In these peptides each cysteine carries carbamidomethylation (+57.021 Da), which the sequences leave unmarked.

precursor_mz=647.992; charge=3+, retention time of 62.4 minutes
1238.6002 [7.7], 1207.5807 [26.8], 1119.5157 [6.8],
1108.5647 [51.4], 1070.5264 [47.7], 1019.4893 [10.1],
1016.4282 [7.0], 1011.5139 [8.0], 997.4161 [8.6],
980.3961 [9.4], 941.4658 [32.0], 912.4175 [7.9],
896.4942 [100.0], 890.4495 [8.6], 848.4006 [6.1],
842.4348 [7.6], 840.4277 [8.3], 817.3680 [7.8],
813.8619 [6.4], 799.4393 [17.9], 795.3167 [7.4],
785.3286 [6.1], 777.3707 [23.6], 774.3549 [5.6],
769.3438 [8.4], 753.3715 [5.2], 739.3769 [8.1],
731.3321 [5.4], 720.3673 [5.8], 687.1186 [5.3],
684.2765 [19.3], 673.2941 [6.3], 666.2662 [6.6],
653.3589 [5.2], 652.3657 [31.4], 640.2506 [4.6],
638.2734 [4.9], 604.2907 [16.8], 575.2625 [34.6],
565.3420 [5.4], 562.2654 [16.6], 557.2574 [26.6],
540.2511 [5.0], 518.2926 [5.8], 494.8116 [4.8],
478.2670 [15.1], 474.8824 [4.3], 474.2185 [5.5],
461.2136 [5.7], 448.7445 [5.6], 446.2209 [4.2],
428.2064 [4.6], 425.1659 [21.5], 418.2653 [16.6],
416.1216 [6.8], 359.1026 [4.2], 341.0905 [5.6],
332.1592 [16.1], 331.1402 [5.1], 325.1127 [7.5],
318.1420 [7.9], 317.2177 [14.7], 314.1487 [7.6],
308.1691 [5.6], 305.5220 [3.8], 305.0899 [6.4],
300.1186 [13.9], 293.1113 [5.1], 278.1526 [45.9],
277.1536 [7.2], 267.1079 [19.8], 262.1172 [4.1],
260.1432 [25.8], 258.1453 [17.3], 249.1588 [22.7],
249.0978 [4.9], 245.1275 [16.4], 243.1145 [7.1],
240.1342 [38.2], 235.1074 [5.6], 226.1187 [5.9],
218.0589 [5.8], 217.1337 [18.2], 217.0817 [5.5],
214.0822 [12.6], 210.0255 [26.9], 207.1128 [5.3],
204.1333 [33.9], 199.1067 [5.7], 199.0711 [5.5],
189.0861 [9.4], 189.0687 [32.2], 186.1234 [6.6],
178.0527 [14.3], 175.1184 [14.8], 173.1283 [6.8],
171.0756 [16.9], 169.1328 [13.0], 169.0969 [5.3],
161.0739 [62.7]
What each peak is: 204.13 (y2+), 317.22 (y3+), 418.27 (y4+), 565.34 (y5+), 652.37 (y6+), 799.44 (y7+), 896.49 (y8+), 448.74 (y8++), 1011.51 (y9+), 1108.56 (y10+), 260.14 (b2+), 186.12 (y2-H2O+), 739.38 (y13-NH3++), 243.11 (b2-NH3+), 817.37 (b7-NH3+), 314.15 (internal PFS-H2O), 332.16 (internal PFS), 446.22 (internal KTSE), 474.22 (internal SEKE)
Best hit: MKTSEKEPDPFSFTIGK (99%)
Formula: C87H136N20O28S; Calculated monoisotopic mass: 1940.9554 Da; Intensity explained: 27%; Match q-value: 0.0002

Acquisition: Sample details: organism: Carassius carassius. Digestion of the proteins employed trypsin. The mass spectrometer was Q Exactive.